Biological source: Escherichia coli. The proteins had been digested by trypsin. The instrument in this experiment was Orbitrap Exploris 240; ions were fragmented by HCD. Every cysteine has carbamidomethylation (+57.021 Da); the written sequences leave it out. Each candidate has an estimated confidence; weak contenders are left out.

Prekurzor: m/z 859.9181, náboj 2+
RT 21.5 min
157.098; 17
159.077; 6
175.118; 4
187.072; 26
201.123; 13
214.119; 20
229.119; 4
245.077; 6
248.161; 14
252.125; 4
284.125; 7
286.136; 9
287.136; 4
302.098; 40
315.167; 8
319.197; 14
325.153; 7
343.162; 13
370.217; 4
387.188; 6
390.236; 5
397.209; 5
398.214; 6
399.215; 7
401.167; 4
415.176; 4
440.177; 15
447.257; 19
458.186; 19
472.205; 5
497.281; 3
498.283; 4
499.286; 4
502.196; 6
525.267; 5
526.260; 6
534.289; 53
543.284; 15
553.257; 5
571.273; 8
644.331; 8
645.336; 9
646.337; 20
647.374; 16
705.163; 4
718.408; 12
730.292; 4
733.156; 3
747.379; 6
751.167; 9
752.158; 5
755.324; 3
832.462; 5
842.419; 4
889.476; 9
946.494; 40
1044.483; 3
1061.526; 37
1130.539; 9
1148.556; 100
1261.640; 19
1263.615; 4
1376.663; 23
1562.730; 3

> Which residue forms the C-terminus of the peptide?
K, lysine.

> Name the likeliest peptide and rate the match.
GVGEDISDGGNAISGAATK
Match confidence: near certain, 99%

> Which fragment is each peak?
157.10 b2 | 159.08 int. GE-CO | 187.07 int. GE | 201.12 int. IS | 214.12 b3 | 229.12 int. DI | 245.08 int. ED | 248.16 y2 | 287.14 int. SGAA | 302.10 int. GED | 315.17 a4 | 319.20 y3 | 325.15 b4-H2O | 343.16 b4 | 390.24 y4 | 401.17 int. VGED | 440.18 b5-H2O | 447.26 y5 | 458.19 b5 | 534.29 y6 | 553.26 b6-H2O | 571.27 b6 | 647.37 y7 | 718.41 y8 | 755.32 b8-H2O | 832.46 y9 | 889.48 y10 | 946.49 y11 | 1061.53 y12 | 1130.54 y13-H2O | 1148.56 y13 | 1261.64 y14 | 1376.66 y15 | 1562.73 y17

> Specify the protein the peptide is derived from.
Entericidin B (ecnB, P0ADB9), residues 27 to 45.

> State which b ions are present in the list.
b2, b3, b4, b5 and b6.

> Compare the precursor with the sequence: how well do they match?
The calculated m/z equals 859.9132; accordingly, the error equals +5.7 ppm.